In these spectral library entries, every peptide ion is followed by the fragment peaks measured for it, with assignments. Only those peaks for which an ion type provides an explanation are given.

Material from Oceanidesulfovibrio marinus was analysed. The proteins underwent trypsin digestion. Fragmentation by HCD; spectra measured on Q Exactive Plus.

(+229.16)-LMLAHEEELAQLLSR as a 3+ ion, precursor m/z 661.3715
102.06   10 imm E
110.07   100 imm H
175.12   17 y1
230.17   39 cleaved tag
242.15   5 int(QL)
262.15   8 y2
267.11   8 int(HE)
343.25   10 b1
375.23   9 y3
398.24   44 b5++
462.76   37 b6++
474.30   8 b2
488.32   8 y4
527.28   34 b7++
587.38   26 b3
591.80   57 b8++
616.38   17 y5
648.34   17 b9++
655.36   12 precursor-H2O+++
658.42   74 b4
683.87   10 b10++
687.41   37 y6
795.48   7 b5
800.50   22 y7
929.54   16 y8
1058.58   26 y9
1187.62   22 y10
Estimated probability: 99%

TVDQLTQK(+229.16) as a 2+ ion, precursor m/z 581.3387
101.07   11 imm Q
173.13   74 a2
201.12   41 b2
230.17   44 cleaved tag
316.15   13 b3
357.18   7 int(DQL)
376.27   50 y1
444.21   9 b4
487.31   8 y2-NH3
504.33   41 y2
605.38   100 y3
718.46   34 y4
961.55   16 y6
Estimated probability: 99%

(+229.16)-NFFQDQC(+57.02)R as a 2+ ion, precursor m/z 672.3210
112.09   9 imm R-NH3
120.08   8 imm F
133.04   6 imm C(cam)
158.09   13 y1-NH3
175.12   50 y1
230.17   100 cleaved tag
316.22   6 a1
318.12   15 y2-NH3
344.21   25 b1
463.21   72 y3
463.28   8 a2
491.28   19 b2
638.35   19 b3
663.81   23 precursor-NH3++
766.41   13 b4
853.36   10 y6
881.43   42 b5
1000.43   8 y7
1009.49   7 b6
Estimated probability: 99%

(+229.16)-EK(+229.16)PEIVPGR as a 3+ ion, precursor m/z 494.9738
112.09   14 imm R-NH3
158.09   22 y1-NH3
175.12   100 y1
230.17   43 cleaved tag
254.15   7 int(VPG)
312.17   30 y3-NH3
329.19   17 y3
331.22   6 a1
358.74   31 b2++
359.21   16 b1
428.26   6 y4
471.79   34 b4++
488.97   12 precursor-H2O+++
528.33   44 b5++
541.35   16 y5
562.85   17 y8++
577.86   56 b6++
654.90   17 b8++
767.44   22 y7
Estimated probability: 99%

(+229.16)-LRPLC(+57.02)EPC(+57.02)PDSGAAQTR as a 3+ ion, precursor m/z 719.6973
102.06   7 imm E
133.04   10 imm C(cam)
158.09   10 y1-NH3
175.12   47 y1
213.09   14 int(PD)
230.10   15 int(PC(+57.02)-CO)
230.17   39 cleaved tag
258.09   29 int(PC(+57.02))
259.14   12 y2-NH3
435.27   15 b5++
451.72   34 y9++
475.26   8 y4
482.33   11 b2-NH3
499.79   84 b6++
548.31   22 b7++
580.26   14 y11++
603.32   14 y6
628.33   75 b8++
690.35   100 y7
692.46   13 b4-NH3
713.69   22 precursor-H2O+++
734.37   82 b10++
805.38   17 y8
806.40   18 b12++
841.91   13 b13++
842.41   16 b13++ 13C
877.43   7 b14++
877.94   13 b14++ 13C
902.43   85 y9
970.57   7 a6
981.54   15 b6-NH3
998.57   16 b6
1062.46   13 y10
1159.51   40 y11
Estimated probability: 99%